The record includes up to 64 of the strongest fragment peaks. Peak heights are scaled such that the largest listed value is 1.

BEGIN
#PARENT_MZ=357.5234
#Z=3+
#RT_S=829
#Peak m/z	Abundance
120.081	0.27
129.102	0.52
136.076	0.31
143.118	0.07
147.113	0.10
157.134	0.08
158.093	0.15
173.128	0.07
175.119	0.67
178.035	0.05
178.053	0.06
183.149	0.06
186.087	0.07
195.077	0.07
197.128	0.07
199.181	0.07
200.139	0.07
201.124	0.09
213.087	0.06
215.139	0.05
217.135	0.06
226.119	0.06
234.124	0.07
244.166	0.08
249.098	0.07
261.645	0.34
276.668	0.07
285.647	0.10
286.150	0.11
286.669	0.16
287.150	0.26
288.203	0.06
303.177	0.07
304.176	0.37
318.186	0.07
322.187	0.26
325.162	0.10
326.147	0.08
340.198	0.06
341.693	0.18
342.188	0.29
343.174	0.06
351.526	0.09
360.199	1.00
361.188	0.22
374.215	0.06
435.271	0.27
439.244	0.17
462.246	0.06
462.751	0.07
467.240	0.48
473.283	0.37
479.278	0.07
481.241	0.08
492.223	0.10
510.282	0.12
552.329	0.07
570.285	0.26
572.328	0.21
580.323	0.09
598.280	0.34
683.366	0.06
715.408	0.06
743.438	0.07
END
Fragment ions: y1 = 175.119 | y2 = 303.177 | y3 = 360.199 | y4 = 473.283 | y7^2 = 462.246 | b2 = 304.176 | b3 = 467.240 | b3^2 = 234.124 | b4 = 598.280 | y1-NH3 = 158.093 | y2-NH3 = 286.150 | y3-H2O = 342.188 | y3-NH3 = 343.174 | b2-NH3 = 287.150 | a3 = 439.244 | a4 = 570.285 | internal-GQ = 186.087 | imm(F) = 120.081 | imm(Y) = 136.076 | y7^2 isotope = 462.751
Top hit: FRYMLGQR, probability 0.99
Elemental formula: C48H75N15O11S
Mass error: -0.7 ppm
Explained intensity: 53%
Bond coverage: 7 of 7
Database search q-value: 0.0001
Stretches of unproven order: none

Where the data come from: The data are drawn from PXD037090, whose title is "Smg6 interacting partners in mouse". Biological source: Mus musculus. Digested with trypsin. Instrument used: LTQ Orbitrap Elite. Fragmentation used: HCD.